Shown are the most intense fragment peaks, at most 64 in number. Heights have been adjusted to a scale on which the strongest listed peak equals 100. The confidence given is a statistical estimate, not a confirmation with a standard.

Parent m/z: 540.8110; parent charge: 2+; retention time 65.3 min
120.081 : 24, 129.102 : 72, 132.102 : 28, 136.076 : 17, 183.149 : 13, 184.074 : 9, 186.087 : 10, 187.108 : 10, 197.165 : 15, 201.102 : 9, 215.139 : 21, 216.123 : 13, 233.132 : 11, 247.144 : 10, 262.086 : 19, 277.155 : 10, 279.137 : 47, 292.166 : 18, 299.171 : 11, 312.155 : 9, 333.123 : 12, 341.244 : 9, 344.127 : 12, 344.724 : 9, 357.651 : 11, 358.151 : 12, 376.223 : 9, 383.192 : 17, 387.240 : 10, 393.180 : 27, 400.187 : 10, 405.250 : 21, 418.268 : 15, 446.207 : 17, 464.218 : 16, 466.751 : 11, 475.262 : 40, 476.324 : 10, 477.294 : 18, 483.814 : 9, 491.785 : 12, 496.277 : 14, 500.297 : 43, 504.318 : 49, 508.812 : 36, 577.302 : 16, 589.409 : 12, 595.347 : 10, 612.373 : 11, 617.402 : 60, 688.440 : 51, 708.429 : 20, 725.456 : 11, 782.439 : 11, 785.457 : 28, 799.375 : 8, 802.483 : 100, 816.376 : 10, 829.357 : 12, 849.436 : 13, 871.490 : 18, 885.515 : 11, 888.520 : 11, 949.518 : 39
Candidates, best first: {"KYLVLANM[Oxidation]L": "99%"}
PTMs: oxidation on M8 | Formula: C50H85N11O13S | Monoisotopic mass: 1079.6049 Da | Mass error: +2.4 ppm | Cleavages seen: 7 of 8 | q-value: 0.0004 | Protein's organism: Homo sapiens | Measured neutral mass: 1079.607 Da | Residues whose order the peaks leave open: K1-Y2
Fragment matches:
120.081 : 24 none, 129.102 : 72 none, 132.102 : 28 y1, 136.076 : 17 immonium Y, 183.149 : 13 none, 184.074 : 9 none, 186.087 : 10 internal-AN, 187.108 : 10 none, 197.165 : 15 none, 201.102 : 9 none, 215.139 : 21 y2-CH4SO, 216.123 : 13 none, 233.132 : 11 none, 247.144 : 10 none, 262.086 : 19 internal-NM[Oxidation], 277.155 : 10 internal-YL, 279.137 : 47 y2, 292.166 : 18 b2, 299.171 : 11 internal-LAN, 312.155 : 9 none, 333.123 : 12 internal-ANM[Oxidation], 341.244 : 9 none, 344.127 : 12 none, 344.724 : 9 b6^2, 357.651 : 11 none, 358.151 : 12 none, 376.223 : 9 internal-YLV, 383.192 : 17 none, 387.240 : 10 b3-H2O, 393.180 : 27 y3, 400.187 : 10 none, 405.250 : 21 b3, 418.268 : 15 none, 446.207 : 17 y4-H2O, 464.218 : 16 y4, 466.751 : 11 b8-NH3^2, 475.262 : 40 b8^2, 476.324 : 10 a4, 477.294 : 18 none, 483.814 : 9 none, 491.785 : 12 none, 496.277 : 14 none, 500.297 : 43 none, 504.318 : 49 b4, 508.812 : 36 p-CH4SO^2, 577.302 : 16 y5, 589.409 : 12 a5, 595.347 : 10 none, 612.373 : 11 y6-CH4SO, 617.402 : 60 b5, 688.440 : 51 b6, 708.429 : 20 none, 725.456 : 11 y7-CH4SO, 782.439 : 11 none, 785.457 : 28 b7-NH3, 799.375 : 8 none, 802.483 : 100 b7, 816.376 : 10 none, 829.357 : 12 none, 849.436 : 13 none, 871.490 : 18 none, 885.515 : 11 b8-CH4SO, 888.520 : 11 y8-CH4SO, 949.518 : 39 b8

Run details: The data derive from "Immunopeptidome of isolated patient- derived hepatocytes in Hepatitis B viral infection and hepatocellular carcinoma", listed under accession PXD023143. Taxonomy: Homo sapiens. The study maps HLA class I peptides presented by primary hepatocytes isolated from liver tissue of patients with HBV infection and/or hepatocellular carcinoma, to find HBV-derived and tumour-associated antigen peptides for immunotherapy. Hepatocytes from tumour-free and tumour tissues were isolated without perfusion, HLA-I complexes were immunoprecipitated, and the eluted peptides were identified by LC-MS/MS. Recorded for this sample: extract: HLA-I bound peptides (immunoprecipitation). The peptides went into the measurement without being digested by a protease. Recorded with HCD fragmentation (instrument: Orbitrap Fusion Lumos).